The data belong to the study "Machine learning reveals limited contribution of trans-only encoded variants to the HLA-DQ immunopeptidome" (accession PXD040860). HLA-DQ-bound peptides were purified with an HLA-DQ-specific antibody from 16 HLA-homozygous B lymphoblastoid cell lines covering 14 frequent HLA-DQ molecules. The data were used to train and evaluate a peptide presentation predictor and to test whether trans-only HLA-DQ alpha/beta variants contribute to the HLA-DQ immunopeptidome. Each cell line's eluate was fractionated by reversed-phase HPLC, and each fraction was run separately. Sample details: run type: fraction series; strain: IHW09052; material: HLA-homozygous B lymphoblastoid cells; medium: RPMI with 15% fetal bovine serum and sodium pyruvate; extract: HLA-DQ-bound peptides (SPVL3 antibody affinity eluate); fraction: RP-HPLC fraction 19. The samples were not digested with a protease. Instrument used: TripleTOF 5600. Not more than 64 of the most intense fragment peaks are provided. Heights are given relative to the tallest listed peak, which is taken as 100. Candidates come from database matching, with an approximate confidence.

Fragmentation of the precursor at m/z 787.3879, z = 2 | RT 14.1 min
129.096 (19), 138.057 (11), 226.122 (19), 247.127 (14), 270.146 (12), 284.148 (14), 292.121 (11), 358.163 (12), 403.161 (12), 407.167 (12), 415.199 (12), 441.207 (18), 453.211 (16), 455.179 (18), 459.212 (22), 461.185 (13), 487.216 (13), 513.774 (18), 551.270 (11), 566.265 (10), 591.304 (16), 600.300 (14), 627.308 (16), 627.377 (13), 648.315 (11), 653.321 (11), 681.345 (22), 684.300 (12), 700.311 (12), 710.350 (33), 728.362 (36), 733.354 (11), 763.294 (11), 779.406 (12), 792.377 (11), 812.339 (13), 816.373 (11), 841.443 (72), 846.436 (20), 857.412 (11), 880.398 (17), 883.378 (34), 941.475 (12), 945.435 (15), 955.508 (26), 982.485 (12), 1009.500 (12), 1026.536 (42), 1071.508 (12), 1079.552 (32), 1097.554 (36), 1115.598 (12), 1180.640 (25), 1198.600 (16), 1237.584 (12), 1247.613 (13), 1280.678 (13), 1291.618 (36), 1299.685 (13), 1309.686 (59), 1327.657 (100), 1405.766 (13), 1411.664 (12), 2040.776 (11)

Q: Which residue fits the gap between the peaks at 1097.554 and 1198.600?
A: The separation is 101.046, consistent with threonine (T) at residue mass 101.048.

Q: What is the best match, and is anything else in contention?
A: {"KESNPATINAATELD": "99%"}

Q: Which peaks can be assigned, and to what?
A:
- y2, 247.127
- internal PAT, 270.146
- y3-18, 358.163
- b4-18, 441.207
- b4, 459.212
- b10^2+, 513.774
- b12-17^2+, 591.304
- b6, 627.308
- b7-18, 710.350
- b7, 728.362
- b8, 841.443
- y8, 846.436
- b10-17, 1009.500
- b10, 1026.536
- b11-18, 1079.552
- b11, 1097.554
- b12, 1198.600
- b13, 1327.657

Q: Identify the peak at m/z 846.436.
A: m/z 846.436 is identified as y8, representing the last 8 residues (INAATELD), charge 1+.

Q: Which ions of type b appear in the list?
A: b4, b6, b7, b8, b10, b11, b12 and b13.